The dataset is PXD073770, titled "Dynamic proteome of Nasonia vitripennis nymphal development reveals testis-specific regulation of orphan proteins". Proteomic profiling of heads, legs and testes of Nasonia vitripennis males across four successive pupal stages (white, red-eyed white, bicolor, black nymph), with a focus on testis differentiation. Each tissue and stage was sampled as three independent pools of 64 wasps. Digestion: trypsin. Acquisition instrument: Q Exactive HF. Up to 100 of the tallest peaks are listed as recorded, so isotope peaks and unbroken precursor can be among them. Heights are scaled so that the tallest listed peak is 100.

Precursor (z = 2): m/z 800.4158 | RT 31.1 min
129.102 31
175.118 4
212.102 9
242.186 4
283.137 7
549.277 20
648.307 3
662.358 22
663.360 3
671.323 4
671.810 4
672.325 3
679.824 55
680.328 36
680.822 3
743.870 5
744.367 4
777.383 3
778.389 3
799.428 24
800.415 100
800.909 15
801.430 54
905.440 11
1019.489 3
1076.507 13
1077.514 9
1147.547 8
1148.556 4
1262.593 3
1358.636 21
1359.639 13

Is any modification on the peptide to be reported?
No, nothing to report.

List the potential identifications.
* LKPNAGNGADLPNYR [99%]

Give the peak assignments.
175.118 y1
212.102 int(PN)
242.186 b2
283.137 int(PNA)
549.277 y4
662.358 y5
663.360 y5 iso1
679.824 y13^2
680.328 y13^2 iso1
743.870 y14^2
744.367 y14^2 iso1
777.383 y6
778.389 y6 iso1
800.415 precursor^2
905.440 y8
1019.489 y9
1076.507 y10
1077.514 y10 iso1
1147.547 y11
1148.556 y11 iso1
1358.636 y13
1359.639 y13 iso1

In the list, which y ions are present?
y1, y4, y5, y6, y8, y9, y10, y11, y13 and y14.

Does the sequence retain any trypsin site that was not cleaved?
No site was missed.